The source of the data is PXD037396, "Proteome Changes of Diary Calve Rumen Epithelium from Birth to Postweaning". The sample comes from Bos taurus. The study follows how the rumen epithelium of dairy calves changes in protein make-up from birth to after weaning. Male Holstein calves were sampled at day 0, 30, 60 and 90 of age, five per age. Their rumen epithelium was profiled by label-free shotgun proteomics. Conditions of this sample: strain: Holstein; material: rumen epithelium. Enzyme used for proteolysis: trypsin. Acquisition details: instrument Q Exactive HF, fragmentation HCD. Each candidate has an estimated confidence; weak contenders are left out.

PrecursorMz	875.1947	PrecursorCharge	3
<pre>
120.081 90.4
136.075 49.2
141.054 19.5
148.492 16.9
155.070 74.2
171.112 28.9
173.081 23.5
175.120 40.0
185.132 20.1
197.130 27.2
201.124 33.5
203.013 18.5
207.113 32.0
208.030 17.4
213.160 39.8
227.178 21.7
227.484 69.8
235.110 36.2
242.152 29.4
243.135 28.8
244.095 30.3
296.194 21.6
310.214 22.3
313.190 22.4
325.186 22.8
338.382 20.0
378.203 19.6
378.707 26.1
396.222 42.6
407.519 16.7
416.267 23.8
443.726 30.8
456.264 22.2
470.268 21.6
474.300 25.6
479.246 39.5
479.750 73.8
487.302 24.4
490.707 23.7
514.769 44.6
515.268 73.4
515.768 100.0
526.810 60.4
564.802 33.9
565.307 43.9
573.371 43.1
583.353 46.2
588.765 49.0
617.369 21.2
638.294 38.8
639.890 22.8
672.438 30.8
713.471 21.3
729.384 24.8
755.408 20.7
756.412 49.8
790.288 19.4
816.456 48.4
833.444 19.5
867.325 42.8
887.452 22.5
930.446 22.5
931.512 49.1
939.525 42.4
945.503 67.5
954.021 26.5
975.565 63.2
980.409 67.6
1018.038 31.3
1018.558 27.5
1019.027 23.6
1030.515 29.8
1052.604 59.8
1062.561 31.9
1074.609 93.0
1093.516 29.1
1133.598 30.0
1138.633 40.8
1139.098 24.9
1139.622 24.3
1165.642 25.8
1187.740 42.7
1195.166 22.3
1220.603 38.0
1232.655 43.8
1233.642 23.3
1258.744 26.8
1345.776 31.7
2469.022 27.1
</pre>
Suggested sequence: C(cam)RWILPLLLLSAIVFDIIALAGR - 0.99
PTMs: carbamidomethylation on C1 | Calculated mass: 2622.5448 Da | Stretches of unproven order: C1-L5, P6-L7, A12-V14, F15-D16, L20-G22
Fragment assignments: 175.12 y1 +R | 416.27 y4 +LAG | 487.30 y5 +A | 713.47 y7 +II | 975.57 y9 +FD | 1258.74 y12 +AIV | 1345.78 y13 +S | 729.38 b5 | 939.53 b7 +PL | 470.27 b7^2+ | 1052.60 b8 +L | 526.81 b8^2+ | 583.35 b9^2+ +L | 639.89 b10^2+ +L | 120.08 Imm-F